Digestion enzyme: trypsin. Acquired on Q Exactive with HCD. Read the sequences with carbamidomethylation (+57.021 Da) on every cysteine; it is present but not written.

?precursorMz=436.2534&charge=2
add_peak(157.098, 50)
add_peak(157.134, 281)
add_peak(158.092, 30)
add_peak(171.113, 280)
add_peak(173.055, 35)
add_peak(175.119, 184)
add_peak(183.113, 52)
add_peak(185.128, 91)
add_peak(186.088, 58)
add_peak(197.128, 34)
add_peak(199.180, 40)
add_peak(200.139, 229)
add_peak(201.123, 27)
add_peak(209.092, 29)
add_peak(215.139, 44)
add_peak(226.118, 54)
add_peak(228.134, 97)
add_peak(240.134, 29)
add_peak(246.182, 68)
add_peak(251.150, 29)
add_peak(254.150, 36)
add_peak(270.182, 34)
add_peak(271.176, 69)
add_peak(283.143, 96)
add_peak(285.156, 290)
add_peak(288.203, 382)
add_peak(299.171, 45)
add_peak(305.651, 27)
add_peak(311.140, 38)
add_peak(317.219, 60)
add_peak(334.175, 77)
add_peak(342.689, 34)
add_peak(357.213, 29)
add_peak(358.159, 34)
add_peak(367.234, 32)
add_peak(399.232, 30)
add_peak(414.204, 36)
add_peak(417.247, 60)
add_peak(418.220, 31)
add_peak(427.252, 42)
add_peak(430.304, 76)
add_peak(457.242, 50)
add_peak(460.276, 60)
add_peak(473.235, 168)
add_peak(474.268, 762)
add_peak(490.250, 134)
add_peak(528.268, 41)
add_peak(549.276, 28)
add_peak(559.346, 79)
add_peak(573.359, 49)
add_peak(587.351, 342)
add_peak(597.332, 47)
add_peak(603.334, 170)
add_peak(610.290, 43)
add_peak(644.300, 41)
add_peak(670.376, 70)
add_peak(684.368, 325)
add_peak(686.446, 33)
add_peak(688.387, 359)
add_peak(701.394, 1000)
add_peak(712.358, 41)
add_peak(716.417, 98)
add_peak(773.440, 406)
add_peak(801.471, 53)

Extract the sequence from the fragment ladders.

The neutral mass of the precursor (m/z 436.2534, 2+) is 870.492 Da.

From a start of water plus a proton (19.018), the y ions read from the C-terminal end:
y1 175.119: +156.101 = R
y2 288.203: +113.084 = L/I
y3 417.247: +129.044 = E
y4 474.268: +57.021 = G
y5 587.351: +113.083 = L/I
y6 701.394: +114.043 = N
The whole peptide (MH+) lies 170.11 above the last y ion, matching a gap that may be A + V, or G + L/I (this step gives no order)

b ladder (N-terminus first), start = proton (1.007):
b2 171.113: +170.106 = a gap that may be A + V, or G + L/I (this step gives no order)
b3 285.156: +114.043 = N

The steps fix (170.106 Da)NLGELR, where a mass stands for residues that they leave open. Each L may be isoleucine.

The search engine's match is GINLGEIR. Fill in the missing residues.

170.106 = GI (calculated 170.106)
The peptide's calculated mass is 870.492 Da.

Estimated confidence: very high, 99%
Assignments: 175.12: y1 | 288.20: y2 | 417.25: y3 | 474.27: y4 | 587.35: y5 | 701.39: y6 | 171.11: b2 | 285.16: b3 | 158.09: y1-NH3 | 271.18: y2-NH3 | 399.23: y3-H2O | 457.24: y4-NH3 | 684.37: y6-NH3 | 342.69: y6-NH3^2+ | 427.25: precursor-H2O^2+ | 200.14: internal-IN-CO | 228.13: internal-IN
Another precursor seems to contribute: VGLIDEVK, charge 2, m/z 436.76; its peaks: 157.10: b2 | 246.18: y2 | 270.18: b3 | 490.25: y4 | 603.33: y5 | 716.42: y6 | 773.44: y7